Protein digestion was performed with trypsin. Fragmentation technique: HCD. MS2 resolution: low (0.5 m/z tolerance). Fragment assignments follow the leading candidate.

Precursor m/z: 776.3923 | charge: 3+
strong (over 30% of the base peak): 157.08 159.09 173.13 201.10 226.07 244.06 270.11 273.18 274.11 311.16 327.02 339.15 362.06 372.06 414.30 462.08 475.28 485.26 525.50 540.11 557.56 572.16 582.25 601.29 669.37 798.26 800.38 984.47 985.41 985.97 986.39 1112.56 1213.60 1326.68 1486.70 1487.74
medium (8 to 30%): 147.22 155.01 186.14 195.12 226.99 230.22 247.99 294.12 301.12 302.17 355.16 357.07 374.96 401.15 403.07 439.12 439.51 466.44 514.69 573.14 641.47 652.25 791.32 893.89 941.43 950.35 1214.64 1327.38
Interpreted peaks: y1 +K 147.22, y3 +NT 362.06, y5 +GY 582.25, y6 +S 669.37, y7 +E 798.26, y8 +W 984.47, y9 +K 1112.56, y10 +T 1213.60, y11 +L 1326.68, y12 +C[Carbamidomethyl] 1486.70, y13++ +L 800.38, y15++ +NW 950.35, y16++ +A 985.97, b2 +GV 157.08, b3 +S 244.06, b4 +L 357.07, y2-H2O 230.22, y6-NH3 652.25, y13-H2O++ 791.32, y15-H2O++ 941.43, immonium W 159.09, y8 M+1 985.41, y10 M+1 1214.64
Suggested sequence: GVSLANWLC[Carbamidomethyl]LTKWESGYNTK
Certainty: high, 90%
Mods: carbamidomethylation on C9 | Formula: C105H159N27O31S | Calculated monoisotopic mass: 2326.1416 Da | Precursor error: +5.8 ppm | Matched intensity: 43% | Bond coverage: 15 of 19 | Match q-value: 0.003 | Measured neutral mass: 2326.155 Da